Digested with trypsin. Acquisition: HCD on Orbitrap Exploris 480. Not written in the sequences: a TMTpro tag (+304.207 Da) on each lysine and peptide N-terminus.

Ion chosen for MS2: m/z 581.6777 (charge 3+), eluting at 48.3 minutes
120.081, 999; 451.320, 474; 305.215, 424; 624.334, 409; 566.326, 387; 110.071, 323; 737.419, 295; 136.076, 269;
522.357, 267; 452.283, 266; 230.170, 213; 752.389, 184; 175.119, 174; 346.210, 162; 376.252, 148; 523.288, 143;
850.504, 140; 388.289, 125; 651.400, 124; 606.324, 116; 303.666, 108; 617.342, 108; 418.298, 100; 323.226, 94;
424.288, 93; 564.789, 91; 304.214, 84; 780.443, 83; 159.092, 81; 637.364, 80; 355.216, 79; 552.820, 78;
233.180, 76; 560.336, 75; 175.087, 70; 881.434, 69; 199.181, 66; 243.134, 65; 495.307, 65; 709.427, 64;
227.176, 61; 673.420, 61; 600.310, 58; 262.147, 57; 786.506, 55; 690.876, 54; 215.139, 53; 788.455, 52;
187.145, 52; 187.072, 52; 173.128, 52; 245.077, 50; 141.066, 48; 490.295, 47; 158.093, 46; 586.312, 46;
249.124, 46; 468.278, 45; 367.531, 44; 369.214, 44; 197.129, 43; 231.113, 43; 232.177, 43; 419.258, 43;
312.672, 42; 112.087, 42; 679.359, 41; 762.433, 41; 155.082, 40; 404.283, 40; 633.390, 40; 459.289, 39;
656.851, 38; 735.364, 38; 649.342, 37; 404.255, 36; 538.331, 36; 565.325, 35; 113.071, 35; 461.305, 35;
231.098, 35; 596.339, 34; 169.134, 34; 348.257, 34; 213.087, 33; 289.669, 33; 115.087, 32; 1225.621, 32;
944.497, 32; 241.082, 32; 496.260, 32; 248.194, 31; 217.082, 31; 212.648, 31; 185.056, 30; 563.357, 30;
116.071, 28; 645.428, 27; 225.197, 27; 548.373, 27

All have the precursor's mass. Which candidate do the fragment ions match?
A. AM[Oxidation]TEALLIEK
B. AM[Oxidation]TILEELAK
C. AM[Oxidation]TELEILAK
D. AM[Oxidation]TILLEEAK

Selected: D, AM[Oxidation]TILLEEAK. The b and y ion matches total 4 for A, 7 for B, 5 for C and 9 for D.

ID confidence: firm, 99%
Fragment assignments: 305.22 whole tag, 348.26 a1, 376.25 b1, 451.32 y1, 459.29 b2-CH4SO, 522.36 y2, 523.29 b2, 560.34 b3-CH4SO, 596.34 a3, 606.32 b3-H2O, 624.33 b3, 633.39 y3-H2O, 651.40 y3, 673.42 b4-CH4SO, 709.43 a4, 737.42 b4, 762.43 y4-H2O, 780.44 y4, 786.51 b5-CH4SO, 850.50 b5